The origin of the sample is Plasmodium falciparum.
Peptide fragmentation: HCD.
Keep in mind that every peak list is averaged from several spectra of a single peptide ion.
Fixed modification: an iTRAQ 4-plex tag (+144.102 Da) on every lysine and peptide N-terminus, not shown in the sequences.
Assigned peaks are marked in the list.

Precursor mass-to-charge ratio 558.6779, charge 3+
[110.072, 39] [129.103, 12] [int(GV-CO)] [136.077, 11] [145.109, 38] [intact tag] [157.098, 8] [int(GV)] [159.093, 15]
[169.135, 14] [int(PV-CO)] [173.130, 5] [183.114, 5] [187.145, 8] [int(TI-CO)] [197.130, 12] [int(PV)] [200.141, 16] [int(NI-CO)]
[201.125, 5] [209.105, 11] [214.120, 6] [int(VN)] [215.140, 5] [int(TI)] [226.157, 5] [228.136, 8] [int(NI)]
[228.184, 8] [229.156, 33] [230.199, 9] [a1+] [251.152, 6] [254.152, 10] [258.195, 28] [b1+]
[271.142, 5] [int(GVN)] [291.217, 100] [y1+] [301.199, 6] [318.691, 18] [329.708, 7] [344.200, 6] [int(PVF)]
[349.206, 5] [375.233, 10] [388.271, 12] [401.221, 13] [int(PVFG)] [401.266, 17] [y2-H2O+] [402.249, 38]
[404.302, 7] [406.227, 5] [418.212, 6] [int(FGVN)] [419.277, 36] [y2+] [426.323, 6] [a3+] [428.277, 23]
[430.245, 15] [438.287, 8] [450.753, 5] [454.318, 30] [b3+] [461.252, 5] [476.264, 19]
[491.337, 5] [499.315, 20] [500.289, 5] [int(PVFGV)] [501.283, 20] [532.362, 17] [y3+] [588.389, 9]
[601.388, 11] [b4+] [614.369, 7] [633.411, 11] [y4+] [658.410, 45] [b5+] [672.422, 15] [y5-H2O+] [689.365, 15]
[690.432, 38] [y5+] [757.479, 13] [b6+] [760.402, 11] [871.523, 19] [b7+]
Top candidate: IPVFGVNIGTIQK
Match confidence: very high, 99%
Lower-ranked matches: none
Cleavages seen: 11 of 12
Order taken from the database: P2-V3